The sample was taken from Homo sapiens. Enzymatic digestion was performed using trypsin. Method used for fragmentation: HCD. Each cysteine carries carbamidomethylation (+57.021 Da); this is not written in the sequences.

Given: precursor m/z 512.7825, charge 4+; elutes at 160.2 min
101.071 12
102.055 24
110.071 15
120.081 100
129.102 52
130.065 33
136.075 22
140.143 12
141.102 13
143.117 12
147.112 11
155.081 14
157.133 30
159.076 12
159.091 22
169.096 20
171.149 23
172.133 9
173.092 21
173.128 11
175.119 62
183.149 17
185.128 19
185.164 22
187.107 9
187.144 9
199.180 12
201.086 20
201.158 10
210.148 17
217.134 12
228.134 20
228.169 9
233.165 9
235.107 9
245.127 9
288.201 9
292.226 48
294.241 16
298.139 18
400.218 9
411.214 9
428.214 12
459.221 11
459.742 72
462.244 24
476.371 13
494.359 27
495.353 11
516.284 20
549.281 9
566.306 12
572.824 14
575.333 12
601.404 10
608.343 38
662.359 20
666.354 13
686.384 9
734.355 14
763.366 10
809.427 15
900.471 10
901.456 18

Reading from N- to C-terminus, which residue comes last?
Arginine (R).

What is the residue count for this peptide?
17 residues long.

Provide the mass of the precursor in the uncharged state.
Computed: 2047.101 Da. Method: (m/z − 1.00728) × 4.

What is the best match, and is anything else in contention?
{"KYAWQGVALLPFVDERR": "almost certain"}

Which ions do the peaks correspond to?
101.071 is immonium Q, 102.055 is immonium E, 120.081 is immonium F, 136.075 is immonium Y, 159.091 is immonium W, 175.119 is y1, 228.134 is internal GVA, 411.214 is y6^2+, 459.221 is internal PFVD, 459.742 is y7^2+, 516.284 is y8^2+, 549.281 is b4, 572.824 is y9^2+, 608.343 is y10^2+, 686.384 is y12^2+, 734.355 is b6, 900.471 is y7-H2O, 901.456 is y7-NH3

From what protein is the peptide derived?
5'-3' exoribonuclease 2 (XRN2, Q9H0D6), residues 641 to 657.

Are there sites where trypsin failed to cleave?
No cut occurred after K1 and R16, so the count is 2.

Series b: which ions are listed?
b4 and b6.

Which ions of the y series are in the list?
y1, y6, y7, y8, y9, y10 and y12.